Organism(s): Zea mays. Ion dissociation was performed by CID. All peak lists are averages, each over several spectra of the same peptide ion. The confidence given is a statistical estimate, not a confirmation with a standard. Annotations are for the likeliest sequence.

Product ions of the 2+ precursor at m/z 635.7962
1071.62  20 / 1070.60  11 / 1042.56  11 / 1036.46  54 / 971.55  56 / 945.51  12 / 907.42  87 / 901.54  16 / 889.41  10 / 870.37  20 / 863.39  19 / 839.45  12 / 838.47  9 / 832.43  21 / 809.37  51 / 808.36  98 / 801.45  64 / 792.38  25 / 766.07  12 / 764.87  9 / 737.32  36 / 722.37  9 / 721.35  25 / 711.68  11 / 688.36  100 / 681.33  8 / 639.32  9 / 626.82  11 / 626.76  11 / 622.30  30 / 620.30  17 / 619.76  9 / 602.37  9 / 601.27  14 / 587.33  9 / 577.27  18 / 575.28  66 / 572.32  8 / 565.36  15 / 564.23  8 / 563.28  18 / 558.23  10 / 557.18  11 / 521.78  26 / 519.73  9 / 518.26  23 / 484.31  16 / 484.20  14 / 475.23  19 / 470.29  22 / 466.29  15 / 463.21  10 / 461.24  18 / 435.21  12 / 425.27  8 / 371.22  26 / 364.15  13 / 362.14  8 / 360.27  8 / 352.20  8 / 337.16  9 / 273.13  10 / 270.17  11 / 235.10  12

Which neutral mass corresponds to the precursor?
The neutral mass is 1269.578 Da, from (m/z − 1.00728) × 2.

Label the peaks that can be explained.
m/z 808.36: y(7)
m/z 907.42: y(8)
m/z 1036.46: y(9)
m/z 809.37: y(7) iso1
m/z 737.32: y(6)
m/z 622.30: y(5)
m/z 475.23: y(4)
m/z 364.15: b(3)
m/z 235.10: b(2)
m/z 435.21: a(4)
m/z 626.76: precursor-H2O(2+)
m/z 889.41: y(8)-H2O
m/z 463.21: b(4)

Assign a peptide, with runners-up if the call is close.
AYEVADFGWGR
Confidence: 99%
Could also be: none

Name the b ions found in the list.
b2, b3 and b4.

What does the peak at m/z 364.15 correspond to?
m/z 364.15 is b(3): the first 3 residues (AYE), charge 1+.

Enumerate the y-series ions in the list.
y4, y5, y6, y7, y8 and y9.